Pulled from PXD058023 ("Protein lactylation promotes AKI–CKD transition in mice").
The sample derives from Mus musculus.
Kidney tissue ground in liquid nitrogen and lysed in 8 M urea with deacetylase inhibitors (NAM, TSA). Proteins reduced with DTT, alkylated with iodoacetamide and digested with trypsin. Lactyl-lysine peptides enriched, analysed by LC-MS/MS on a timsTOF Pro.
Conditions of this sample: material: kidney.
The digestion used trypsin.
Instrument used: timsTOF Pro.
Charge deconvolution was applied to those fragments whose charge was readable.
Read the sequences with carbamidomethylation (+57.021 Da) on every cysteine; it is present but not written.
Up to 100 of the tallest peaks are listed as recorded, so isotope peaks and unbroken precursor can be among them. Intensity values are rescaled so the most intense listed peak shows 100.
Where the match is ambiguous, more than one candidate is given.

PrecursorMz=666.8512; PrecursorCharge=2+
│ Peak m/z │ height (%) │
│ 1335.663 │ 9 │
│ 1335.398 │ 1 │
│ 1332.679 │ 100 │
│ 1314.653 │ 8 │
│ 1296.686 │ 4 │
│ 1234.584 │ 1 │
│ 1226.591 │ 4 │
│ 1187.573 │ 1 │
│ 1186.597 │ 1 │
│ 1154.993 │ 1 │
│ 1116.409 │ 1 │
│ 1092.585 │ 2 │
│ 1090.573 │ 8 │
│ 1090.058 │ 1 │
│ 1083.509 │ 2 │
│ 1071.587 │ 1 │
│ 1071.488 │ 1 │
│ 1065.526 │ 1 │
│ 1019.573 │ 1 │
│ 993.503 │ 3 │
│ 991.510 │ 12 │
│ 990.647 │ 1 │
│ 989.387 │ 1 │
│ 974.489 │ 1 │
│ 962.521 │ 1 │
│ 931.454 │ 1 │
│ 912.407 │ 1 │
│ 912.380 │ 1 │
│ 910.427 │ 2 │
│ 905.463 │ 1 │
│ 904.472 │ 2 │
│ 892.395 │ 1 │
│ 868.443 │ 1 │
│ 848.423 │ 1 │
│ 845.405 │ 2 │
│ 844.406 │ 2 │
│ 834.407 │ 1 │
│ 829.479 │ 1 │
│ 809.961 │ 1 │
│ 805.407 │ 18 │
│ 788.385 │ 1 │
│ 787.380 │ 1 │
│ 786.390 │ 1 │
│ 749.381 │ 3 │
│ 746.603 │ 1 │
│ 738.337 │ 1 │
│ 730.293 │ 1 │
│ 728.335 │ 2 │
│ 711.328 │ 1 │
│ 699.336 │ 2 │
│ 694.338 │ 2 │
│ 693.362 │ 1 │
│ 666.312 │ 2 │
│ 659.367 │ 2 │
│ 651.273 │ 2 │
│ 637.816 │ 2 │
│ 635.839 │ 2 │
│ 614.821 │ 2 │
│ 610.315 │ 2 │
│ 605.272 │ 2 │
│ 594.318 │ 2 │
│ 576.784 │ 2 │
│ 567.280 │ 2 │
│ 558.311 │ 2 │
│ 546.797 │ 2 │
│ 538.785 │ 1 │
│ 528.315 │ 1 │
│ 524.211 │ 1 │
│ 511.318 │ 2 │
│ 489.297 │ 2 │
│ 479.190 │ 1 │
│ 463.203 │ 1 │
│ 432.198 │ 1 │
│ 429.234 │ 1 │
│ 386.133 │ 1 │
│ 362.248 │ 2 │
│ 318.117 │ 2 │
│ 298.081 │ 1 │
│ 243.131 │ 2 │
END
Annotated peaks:
805.407 y6
991.510 y8
1090.573 y9
904.472 y7
243.131 b2
845.405 b8 isotope
610.315 y10++
844.406 b8
489.297 y3
1186.597 b10
974.489 y8-NH3
788.385 y6-NH3
429.234 b4
Peptide call: LEVSVNSDQK[hydroxyisobutyryl]K (prob. 0.80) or LEVSVNSDQKK[hydroxyisobutyryl] (prob. 0.10)
The site of the modification is ambiguous.
Species: Mus musculus
Measured neutral mass: 1331.688 Da